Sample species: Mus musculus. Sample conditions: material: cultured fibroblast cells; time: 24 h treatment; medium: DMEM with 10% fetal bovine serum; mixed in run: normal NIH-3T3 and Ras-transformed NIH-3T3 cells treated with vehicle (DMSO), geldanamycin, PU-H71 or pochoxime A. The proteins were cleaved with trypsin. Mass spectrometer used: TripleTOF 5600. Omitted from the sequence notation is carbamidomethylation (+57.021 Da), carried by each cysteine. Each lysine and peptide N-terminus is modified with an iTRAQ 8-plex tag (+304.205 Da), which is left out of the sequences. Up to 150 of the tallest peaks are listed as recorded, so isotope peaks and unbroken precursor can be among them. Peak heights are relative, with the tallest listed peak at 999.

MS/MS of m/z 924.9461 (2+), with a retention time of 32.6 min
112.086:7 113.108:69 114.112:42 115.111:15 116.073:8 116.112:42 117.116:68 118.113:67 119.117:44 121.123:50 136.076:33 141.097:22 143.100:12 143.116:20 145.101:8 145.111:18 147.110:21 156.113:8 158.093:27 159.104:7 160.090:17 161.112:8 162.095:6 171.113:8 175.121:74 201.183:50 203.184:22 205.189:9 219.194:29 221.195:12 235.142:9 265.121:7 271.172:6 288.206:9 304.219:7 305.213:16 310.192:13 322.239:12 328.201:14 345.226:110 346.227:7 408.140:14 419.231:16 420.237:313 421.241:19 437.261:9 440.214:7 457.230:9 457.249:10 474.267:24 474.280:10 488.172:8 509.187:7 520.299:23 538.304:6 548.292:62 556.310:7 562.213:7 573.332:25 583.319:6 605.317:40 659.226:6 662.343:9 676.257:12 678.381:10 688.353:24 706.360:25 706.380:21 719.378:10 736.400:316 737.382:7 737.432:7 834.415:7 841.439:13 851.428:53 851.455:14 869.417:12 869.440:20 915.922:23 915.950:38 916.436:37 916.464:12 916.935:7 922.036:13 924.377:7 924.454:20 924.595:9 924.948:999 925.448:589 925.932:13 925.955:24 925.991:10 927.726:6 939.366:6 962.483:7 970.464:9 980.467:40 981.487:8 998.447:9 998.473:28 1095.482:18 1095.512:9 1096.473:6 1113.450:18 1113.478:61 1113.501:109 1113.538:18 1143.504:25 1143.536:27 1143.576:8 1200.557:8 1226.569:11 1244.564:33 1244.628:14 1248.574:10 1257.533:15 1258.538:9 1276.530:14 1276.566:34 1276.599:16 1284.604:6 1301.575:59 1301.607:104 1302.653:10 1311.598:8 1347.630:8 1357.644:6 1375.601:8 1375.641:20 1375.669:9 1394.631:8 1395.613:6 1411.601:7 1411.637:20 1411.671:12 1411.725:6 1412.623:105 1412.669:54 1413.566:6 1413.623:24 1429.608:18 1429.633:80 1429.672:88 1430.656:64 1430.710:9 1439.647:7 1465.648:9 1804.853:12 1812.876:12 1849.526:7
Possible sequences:
1. DQGTYEDYVEGLR (99%)
Elemental formula: C73[13C]7H121N20[15N]O29
Theoretical neutral mass: 1847.8844 Da
Error: -3.7 ppm
Explained intensity: 75%
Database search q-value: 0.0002
From protein: Myosin light polypeptide 6 (Myl6, Q60605)
Organism: Mus musculus
Neutral mass: 1847.878 Da
Assignments:
175.121 y1
288.206 y2
345.226 y3
474.267 y4
573.332 y5
736.400 y6
851.428 y7
980.467 y8
1143.536 y9
1244.564 y10
1301.607 y11
1429.672 y12
420.237 b1
548.292 b2
605.317 b3
706.360 b4
869.440 b5
998.473 b6
1113.501 b7
1276.566 b8
1375.641 b9
158.093 y1-NH3
271.172 y2-NH3
328.201 y3-NH3
457.249 y4-NH3
556.310 y5-NH3
719.378 y6-NH3
834.415 y7-NH3
1226.569 y10-H2O
1411.637 y12-H2O
1412.623 y12-NH3
688.353 b4-H2O
1095.482 b7-H2O
1357.644 b9-H2O
520.299 a2
841.439 a5
1248.574 a8
1347.630 a9
915.950 prec-H2O^2+
916.436 prec-NH3^2+
924.948 prec^2+
171.113 internal GL
265.121 internal TY
408.140 internal YED
509.187 internal TYED
112.086 immonium R-NH3
136.076 immonium Y
305.213 tag ion
113.108 reporter ion
114.112 reporter ion
115.111 reporter ion
116.112 reporter ion
117.116 reporter ion
118.113 reporter ion
119.117 reporter ion
346.227 y3 isotope
421.241 b1 isotope
916.935 prec-NH3^2+ isotope
925.448 prec^2+ isotope
925.955 prec^2+ 2nd isotope
1413.623 y12-NH3 isotope